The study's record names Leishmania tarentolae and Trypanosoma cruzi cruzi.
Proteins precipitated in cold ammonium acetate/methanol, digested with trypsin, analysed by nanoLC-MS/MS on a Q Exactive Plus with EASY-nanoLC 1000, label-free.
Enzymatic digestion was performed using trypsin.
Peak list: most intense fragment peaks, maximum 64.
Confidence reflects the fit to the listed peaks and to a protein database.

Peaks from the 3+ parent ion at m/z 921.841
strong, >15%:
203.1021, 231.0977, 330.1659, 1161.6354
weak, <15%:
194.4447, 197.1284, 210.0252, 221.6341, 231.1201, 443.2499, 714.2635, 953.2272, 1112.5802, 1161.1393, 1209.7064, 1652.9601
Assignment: TEVLPVVIRPPTSYVPNHEVFLEK
ID confidence: about even
Runners-up: none close
Precursor neutral mass: 2762.501 Da
Fragment ions: 1112.5802 y9, 1161.1393 y20^2+, 231.0977 b2, 330.1659 b3, 443.2499 b4, 203.1021 a2, 197.1284 internal PV, 1161.6354 y20^2+ 13C